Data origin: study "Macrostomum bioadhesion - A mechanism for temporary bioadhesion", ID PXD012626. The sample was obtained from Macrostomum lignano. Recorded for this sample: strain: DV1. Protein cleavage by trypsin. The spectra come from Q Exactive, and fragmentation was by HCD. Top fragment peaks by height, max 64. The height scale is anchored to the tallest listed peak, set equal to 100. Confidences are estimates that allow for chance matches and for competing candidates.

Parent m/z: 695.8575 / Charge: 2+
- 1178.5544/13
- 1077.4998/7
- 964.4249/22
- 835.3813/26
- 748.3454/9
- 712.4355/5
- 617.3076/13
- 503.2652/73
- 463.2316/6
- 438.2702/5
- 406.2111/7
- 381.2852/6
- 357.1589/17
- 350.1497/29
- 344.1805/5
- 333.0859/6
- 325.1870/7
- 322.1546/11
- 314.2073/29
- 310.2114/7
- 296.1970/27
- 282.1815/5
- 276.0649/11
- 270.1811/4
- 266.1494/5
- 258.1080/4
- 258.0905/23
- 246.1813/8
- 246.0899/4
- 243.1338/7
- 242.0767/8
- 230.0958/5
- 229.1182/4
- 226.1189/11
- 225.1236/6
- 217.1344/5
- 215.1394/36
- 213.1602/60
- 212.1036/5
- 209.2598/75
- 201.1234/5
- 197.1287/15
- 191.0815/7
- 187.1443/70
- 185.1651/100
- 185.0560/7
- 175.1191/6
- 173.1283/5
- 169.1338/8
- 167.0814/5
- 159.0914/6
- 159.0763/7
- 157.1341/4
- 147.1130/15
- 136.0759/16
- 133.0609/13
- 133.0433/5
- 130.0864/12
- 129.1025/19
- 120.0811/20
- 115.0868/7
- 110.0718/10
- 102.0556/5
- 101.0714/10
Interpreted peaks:
y(1) +K 147.1130
y(2) +V 246.1813
y(3) +C[+57.0215] 406.2111
y(4) +P 503.2652
y(5) +N 617.3076
y(6) +M 748.3454
y(7) +S 835.3813
y(8) +E 964.4249
y(9) +L 1077.4998
y(10) +T 1178.5544
b(2) +VL 213.1602
b(3) +T 314.2073
y(1)-H2O 129.1025
y(1)-NH3 130.0864
b(3)-H2O 296.1970
a(2) 185.1651
internal LT-CO 187.1443
internal LT-H2O 197.1287
internal NP 212.1036
internal LT 215.1394
internal LE-H2O 225.1236
internal PC[+57.0215]-CO 230.0958
internal LE 243.1338
internal MN 246.0899
internal PC[+57.0215] 258.0905
internal TLE 344.1805
internal PC[+57.0215]V 357.1589
Imm-E 102.0556
Imm-C(cam) 133.0433
Sequences that fit:
1. VLTLESMNPC[+57.0215]VK	99%
Mods: carbamidomethylation on C10 | Error: +0.6 ppm | Explained intensity: 65% | Measured neutral mass: 1389.700 Da | Order not fixed by the main ion series: V1-L2